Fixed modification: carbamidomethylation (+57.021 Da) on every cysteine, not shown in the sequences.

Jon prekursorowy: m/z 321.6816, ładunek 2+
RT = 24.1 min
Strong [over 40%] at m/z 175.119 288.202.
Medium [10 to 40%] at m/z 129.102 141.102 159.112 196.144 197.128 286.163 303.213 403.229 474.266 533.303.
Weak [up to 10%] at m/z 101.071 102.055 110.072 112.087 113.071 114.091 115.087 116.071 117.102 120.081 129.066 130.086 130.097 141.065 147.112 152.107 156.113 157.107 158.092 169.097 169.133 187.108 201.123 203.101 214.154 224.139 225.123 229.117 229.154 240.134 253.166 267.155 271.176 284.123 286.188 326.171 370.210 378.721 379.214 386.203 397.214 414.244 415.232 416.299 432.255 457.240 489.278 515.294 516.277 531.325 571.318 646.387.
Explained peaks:
- 147.112: y1 +K
- 474.266: y5
- 571.318: y6 +P
- 286.163: y6²⁺
- 169.097: b2 +AP
- 129.102: y1-H2O
- 130.086: y1-NH3
- 187.108: y2-NH3
- 457.240: y5-NH3
- 141.102: a2
- 101.071: Q immonium
Interpretation: APQAAGK (about even); APAQAGK (less likely)
Two adjacent residues could be the other way round.
Observed mass: 641.349 Da

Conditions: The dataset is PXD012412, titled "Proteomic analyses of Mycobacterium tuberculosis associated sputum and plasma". The study covers Mycobacterium tuberculosis and Homo sapiens. The sample: material: blood plasma; extract: FASP tryptic digest. Proteolytic enzyme: trypsin. Precursors were fragmented using HCD; instrument: Q Exactive.